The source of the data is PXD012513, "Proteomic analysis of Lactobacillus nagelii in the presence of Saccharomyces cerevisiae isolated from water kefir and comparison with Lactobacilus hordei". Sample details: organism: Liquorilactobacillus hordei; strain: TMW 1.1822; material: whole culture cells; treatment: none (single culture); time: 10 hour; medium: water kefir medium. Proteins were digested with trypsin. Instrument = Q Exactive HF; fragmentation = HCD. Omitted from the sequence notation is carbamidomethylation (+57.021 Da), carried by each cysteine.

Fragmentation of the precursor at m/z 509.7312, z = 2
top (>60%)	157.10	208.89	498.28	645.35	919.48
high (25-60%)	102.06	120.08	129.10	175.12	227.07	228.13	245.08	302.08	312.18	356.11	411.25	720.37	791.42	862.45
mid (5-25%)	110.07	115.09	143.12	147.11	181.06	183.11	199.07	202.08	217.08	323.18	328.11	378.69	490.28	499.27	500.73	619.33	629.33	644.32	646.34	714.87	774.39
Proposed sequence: EDEFSVHR - 99%
Elemental formula: C43H63N13O16; Intensity explained: 49%; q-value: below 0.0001; Protein match: Pyruvate carboxylase (BSQ49_07335, A0A3Q8CDK1); Position in protein: 34-41; Taxon: Liquorilactobacillus hordei; Observed mass: 1017.448 Da; Order not fixed by the main ion series: E1-D2
Fragment matches:
498.28: y4
645.35: y5
312.18: y2
175.12: y1
120.08: F immonium
411.25: y3
227.07: b2-H2O
356.11: b3-H2O
245.08: b2
102.06: a1
500.73: prec-H2O++
774.39: y6
217.08: a2
110.07: H immonium
378.69: y6-H2O++
323.18: y5++
Looks chimeric with: VGAATETELK, 2+, precursor 509.77. Ions: y1 147.11, b2 157.10, b3 228.13, y5 619.33, y6 720.37, y7 791.42, y8 862.45, y9 919.48